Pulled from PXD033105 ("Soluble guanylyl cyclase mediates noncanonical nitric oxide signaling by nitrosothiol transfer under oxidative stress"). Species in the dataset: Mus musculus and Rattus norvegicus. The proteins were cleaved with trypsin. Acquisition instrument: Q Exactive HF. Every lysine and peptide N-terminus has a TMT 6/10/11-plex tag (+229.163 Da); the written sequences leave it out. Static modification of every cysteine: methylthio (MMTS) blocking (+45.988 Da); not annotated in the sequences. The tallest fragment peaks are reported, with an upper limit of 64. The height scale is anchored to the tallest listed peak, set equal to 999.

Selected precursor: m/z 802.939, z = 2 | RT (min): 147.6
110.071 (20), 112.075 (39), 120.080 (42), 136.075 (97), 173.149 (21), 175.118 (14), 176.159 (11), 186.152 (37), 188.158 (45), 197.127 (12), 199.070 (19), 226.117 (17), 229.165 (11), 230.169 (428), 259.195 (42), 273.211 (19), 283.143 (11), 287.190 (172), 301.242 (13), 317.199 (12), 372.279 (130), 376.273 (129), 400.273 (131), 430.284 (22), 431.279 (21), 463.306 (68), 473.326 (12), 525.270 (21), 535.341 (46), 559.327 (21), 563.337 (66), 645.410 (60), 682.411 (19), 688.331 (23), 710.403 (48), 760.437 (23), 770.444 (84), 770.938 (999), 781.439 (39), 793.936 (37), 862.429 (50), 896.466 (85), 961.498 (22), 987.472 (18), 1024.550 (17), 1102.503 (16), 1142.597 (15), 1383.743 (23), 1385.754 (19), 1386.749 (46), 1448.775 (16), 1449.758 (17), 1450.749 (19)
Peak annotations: 376.273 y1 +K; 463.306 y2 +S; 287.190 b1 +G; 400.273 b2 +I; 563.337 b3 +Y; 710.403 b4 +F; 781.439 b5 +A; 896.466 b6 +D; 645.410 y4-CH4SO; 760.437 y5-CH4SO; 259.195 a1; 372.279 a2; 535.341 a3; 682.411 a4; 770.938 parent-CH4SO++; 793.936 parent-H2O++; 120.080 F immonium; 136.075 Y immonium; 230.169 whole tag
Peptide candidates: {"GIYFADM(ox)VSK": 0.99}
Calculated monoisotopic mass: 1603.8686 Da | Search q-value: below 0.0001 | Order taken from the database: M7-V8